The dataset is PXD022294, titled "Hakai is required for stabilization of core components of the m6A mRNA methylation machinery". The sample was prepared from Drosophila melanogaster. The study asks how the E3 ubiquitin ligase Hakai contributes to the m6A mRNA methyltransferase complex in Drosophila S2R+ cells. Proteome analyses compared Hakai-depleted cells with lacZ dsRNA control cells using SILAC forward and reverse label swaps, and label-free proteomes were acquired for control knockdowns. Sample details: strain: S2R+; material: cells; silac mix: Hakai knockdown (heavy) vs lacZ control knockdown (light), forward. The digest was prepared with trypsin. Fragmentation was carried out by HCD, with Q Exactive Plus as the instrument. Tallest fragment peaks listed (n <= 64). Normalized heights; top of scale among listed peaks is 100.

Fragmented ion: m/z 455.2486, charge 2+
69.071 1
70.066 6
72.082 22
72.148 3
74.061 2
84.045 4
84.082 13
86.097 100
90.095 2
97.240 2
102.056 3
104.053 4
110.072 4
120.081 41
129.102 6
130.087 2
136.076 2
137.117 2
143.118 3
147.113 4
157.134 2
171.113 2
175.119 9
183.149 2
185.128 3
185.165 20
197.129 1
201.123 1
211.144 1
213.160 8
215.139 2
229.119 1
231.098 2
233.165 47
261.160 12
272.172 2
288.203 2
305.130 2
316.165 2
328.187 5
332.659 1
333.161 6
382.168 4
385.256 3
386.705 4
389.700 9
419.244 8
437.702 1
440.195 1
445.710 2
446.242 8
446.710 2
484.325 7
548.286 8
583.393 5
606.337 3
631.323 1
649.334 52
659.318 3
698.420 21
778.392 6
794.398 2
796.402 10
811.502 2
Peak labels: 175.119 [y1], 288.203 [y2], 419.244 [y3], 548.286 [y4], 649.334 [y5], 796.402 [y6], 261.160 [b2], 631.323 [y5-H2O], 316.165 [y5-H2O++], 778.392 [y6-H2O], 389.700 [y6-H2O++], 233.165 [a2], 446.242 [precursor-H2O++], 231.098 [internal TE], 74.061 [immonium T], 84.045 [immonium E-H2O], 86.097 [immonium L/I], 102.056 [immonium E], 104.053 [immonium M], 120.081 [immonium F]
Possible peptides:
#1 LFTEMLR | high
PTMs: none; Chemical formula: C41H68N10O11S; Error: +4.0 ppm; Intensity explained: 63%; Order not fixed by the main ion series: none